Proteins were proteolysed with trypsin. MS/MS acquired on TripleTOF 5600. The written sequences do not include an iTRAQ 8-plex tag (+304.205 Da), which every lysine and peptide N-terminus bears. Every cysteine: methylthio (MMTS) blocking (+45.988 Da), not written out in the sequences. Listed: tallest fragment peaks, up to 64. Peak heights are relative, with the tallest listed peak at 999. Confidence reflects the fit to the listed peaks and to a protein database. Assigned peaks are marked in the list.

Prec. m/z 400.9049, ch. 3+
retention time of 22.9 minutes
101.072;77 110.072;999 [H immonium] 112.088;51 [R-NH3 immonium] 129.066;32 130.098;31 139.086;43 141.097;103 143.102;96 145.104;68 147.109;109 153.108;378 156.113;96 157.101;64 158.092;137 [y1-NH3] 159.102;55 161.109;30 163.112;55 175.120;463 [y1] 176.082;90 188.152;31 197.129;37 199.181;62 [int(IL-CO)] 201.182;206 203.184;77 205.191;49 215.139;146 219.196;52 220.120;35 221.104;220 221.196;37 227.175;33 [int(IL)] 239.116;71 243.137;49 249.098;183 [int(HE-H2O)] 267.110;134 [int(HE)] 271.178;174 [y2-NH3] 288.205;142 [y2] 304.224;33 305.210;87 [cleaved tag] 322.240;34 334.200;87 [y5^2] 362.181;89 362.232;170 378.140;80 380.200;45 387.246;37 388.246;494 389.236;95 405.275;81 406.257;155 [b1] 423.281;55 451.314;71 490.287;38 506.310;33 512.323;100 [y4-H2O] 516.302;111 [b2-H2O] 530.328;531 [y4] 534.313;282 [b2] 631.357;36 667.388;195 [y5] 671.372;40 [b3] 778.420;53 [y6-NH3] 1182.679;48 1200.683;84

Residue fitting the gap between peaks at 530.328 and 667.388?
Gap of 137.060 observed, consistent with residue mass 137.059 for histidine (H).

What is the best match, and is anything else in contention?
TQHEILR - 98%

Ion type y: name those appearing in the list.
y1, y2, y4 and y5.

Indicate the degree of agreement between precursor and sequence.
Calculation gives m/z 400.9049, hence an error of 0.0 ppm.

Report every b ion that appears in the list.
b1, b2 and b3.